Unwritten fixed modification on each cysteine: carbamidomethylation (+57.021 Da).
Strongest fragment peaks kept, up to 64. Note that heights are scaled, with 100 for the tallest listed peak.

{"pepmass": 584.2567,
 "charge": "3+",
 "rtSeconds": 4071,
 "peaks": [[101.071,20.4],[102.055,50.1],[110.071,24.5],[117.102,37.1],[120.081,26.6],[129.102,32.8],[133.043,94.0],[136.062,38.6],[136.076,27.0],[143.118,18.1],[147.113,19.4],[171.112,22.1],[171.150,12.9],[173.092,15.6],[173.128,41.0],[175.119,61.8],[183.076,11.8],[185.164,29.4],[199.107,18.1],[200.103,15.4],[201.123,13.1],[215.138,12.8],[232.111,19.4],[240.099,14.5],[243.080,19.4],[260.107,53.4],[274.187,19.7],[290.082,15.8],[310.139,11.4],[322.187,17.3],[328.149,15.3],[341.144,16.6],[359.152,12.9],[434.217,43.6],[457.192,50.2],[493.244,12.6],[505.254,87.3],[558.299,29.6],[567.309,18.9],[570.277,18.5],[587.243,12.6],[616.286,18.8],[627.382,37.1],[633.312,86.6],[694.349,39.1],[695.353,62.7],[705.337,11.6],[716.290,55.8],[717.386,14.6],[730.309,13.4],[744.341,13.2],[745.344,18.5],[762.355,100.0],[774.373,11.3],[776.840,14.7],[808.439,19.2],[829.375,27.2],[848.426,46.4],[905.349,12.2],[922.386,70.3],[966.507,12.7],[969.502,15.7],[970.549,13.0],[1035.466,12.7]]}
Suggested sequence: VCPTEELCEQACVR
Estimated probability: 99%
Formula: C69H115N21O26S3
Explained intensity: 51%
Cleavages seen: 10 of 13
Measured neutral mass: 1749.748 Da
Ions assigned: imm(Q) at 101.07; imm(E) at 102.06; imm(C(cam)) at 133.04; y_1 at 175.12; a_2 at 232.11; b_2 at 260.11; y_2 at 274.19; PTE-18 internal at 310.14; PTE internal at 328.15; y_3 at 434.22; PTEE internal at 457.19; y_4 at 505.25; PTEEL internal at 570.28; b_5 at 587.24; y_5-17 at 616.29; y_5 at 633.31; b_6 at 716.29; PTEELC internal at 730.31; y_6-18 at 744.34; y_6 at 762.36; b_7 at 829.38; y_7 at 922.39; y_8 at 1035.47

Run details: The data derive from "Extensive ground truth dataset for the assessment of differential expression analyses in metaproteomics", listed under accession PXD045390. The proteins were cleaved with trypsin. Instrument = Orbitrap Exploris 480; fragmentation = HCD.